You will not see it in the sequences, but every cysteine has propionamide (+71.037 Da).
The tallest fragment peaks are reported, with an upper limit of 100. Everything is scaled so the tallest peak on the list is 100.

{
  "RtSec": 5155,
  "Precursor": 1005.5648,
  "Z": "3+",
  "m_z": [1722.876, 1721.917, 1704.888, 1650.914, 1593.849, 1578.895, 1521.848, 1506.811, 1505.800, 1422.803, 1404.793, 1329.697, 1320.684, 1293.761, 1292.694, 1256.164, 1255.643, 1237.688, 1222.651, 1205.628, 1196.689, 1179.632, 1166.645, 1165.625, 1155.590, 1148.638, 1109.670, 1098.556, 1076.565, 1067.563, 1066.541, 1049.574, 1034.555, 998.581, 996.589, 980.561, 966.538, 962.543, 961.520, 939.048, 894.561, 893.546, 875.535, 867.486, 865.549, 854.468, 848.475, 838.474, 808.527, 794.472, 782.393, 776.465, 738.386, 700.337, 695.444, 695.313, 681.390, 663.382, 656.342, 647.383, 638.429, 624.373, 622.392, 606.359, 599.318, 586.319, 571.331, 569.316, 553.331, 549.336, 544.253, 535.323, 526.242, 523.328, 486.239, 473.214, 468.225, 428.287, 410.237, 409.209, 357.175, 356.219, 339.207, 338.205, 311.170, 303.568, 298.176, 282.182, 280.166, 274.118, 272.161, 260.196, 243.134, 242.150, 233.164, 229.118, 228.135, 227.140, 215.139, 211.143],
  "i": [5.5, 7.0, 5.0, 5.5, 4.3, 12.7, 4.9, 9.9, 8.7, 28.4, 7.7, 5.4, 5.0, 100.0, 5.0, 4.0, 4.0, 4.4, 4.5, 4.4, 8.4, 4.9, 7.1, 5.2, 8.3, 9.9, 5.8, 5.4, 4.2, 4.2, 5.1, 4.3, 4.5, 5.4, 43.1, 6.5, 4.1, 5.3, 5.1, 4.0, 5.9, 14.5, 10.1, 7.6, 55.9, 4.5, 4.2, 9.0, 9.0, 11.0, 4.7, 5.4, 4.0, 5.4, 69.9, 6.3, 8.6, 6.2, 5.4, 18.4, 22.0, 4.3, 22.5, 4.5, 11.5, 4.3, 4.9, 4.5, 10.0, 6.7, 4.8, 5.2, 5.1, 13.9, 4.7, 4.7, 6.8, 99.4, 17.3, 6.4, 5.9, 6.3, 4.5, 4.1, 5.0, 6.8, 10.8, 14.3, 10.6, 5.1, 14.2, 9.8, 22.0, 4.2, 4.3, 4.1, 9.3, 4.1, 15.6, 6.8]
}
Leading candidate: GLTPLAQIVSWAQAGVEPSIMGIGPIPAIK
Match probability: 0.99
Modified residues: none; Calculated mass: 3013.6675 Da; Precursor mass error: +1.7 ppm; Share of listed intensity explained: 71%; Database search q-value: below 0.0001; Protein: Acetyl-CoA acetyltransferase 2 (ACAT2, Q17QI3); Location: 273-302; Species: Bos taurus; Measured neutral mass: 3013.673 Da; Residues the ladder does not order: G1-T3, P4-A6, Q13-A14, P25-I26, P27-A28, I29-K30
Assigned peaks: y(2) = 260.196; y(4) = 428.287; y(6) = 638.429; y(7) = 695.444; y(8) = 808.527; y(9) = 865.549; y(10) = 996.589; y(11) = 1109.670; y(12) = 1196.689; y(13) = 1293.761; y(13) 2+ = 647.383; y(14) = 1422.803; y(15) = 1521.848; y(16) = 1578.895; b(3) = 272.161; b(6) = 553.331; b(7) = 681.390; b(8) = 794.472; b(9) = 893.546; b(10) = 980.561; b(11) = 1166.645; b(12) = 1237.688; b(17) = 1721.917; y(14)-H2O = 1404.793; y(24)-H2O 2+ = 1222.651; b(6)-H2O = 535.323; b(7)-H2O = 663.382; b(8)-H2O = 776.465; b(9)-H2O = 875.535; b(11)-H2O = 1148.638; b(17)-NH3 = 1704.888; int PL = 211.143; int LT = 215.139; int AGV = 228.135; int VE = 229.118; int QI = 242.150; int SW = 274.118; int PSI-H2O = 280.166; int PLA = 282.182; int PSI = 298.176; int AGVE = 357.175; int PLAQ = 410.237; int SWAQ = 473.214; int PSIMG = 486.239; int PSIMGI = 599.318; int PLAQIV = 622.392

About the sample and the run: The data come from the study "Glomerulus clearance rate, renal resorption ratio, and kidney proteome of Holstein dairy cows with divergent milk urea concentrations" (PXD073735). Species of origin: Bos taurus. Sample details: strain: German Holstein; material: kidney cortex and medulla; medium: total mixed ration, 15% crude protein. Cleaved with trypsin. Which instrument? Q Exactive HF.